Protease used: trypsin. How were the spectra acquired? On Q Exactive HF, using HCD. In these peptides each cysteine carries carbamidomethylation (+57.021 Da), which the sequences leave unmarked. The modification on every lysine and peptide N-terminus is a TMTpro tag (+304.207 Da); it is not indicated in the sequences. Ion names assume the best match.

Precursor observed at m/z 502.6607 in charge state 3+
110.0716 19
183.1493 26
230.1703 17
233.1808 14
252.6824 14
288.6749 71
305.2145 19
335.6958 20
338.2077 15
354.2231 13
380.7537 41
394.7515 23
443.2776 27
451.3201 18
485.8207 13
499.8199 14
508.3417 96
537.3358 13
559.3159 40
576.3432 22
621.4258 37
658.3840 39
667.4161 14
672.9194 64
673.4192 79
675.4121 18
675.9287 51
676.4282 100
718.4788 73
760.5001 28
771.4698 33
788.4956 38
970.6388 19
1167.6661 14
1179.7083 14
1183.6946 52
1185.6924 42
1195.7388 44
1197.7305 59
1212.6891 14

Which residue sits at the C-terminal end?
K = lysine.

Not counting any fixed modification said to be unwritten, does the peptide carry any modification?
The answer is no.

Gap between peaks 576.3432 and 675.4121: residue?
That is a gap of 99.0689, so it matches valine (V) (residue mass 99.0684).

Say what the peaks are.
y1 +K 451.32, y2 +G 508.34, y3 +L 621.43, y4 +P 718.48, b2 +RD 576.34, b2^2+ 288.67, b3 +V 675.41, b3^2+ 338.21, b4 +L 788.50, b4^2+ 394.75, b5^2+ +P 443.28, b6^2+ +L 499.82, b2-NH3 559.32, b3-NH3 658.38, b4-NH3 771.47, a4 760.50, cleaved tag 305.21

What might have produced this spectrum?
RDVLPLGK, 0.99